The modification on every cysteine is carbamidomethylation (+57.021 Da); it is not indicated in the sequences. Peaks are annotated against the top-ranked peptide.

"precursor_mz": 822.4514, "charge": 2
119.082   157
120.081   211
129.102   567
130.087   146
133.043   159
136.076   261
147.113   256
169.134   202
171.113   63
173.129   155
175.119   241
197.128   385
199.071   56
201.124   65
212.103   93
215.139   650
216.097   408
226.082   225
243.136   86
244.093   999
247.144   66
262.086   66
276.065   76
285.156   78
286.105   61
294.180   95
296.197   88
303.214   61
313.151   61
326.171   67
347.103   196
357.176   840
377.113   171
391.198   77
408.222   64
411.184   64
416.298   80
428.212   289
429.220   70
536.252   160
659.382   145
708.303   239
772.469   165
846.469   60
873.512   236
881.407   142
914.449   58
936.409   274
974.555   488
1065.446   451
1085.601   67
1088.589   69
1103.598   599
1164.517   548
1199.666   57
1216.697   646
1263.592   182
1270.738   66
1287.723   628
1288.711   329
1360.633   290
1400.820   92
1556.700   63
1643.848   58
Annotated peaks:
147.113	y(1)
303.214	y(2)
416.298	y(3)
659.382	y(5)
772.469	y(6)
873.512	y(7)
974.555	y(8)
1103.598	y(9)
1216.697	y(10)
1287.723	y(11)
1400.820	y(12)
244.093	b(2)
357.176	b(3)
428.212	b(4)
129.102	y(1)-H2O
130.087	y(1)-NH3
1085.601	y(9)-H2O
1199.666	y(10)-NH3
226.082	b(2)-H2O
411.184	b(4)-NH3
216.097	a(2)
197.128	TL-H2O internal
215.139	TL internal
243.136	EL internal
Proposed peptide: NELALETTLNEIRK
Confidence in the match: 0.99
Elemental formula: C70H122N20O25; Theoretical neutral mass: 1642.8890 Da; Cleavages seen: 11 of 13; Species: Dreissena polymorpha
Probably co-isolated: VANPVVELDGDEMTR (2+), giving b(2) 171.113, y(1) 175.119, b(3) 285.156, y(4) 536.252, y(8) 936.409, y(9) 1065.446, y(10) 1164.517, y(11) 1263.592, y(12) 1360.633

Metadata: The sample originates from Dreissena polymorpha. The enzyme used for digestion was trypsin. The peptides were measured on Q Exactive HF.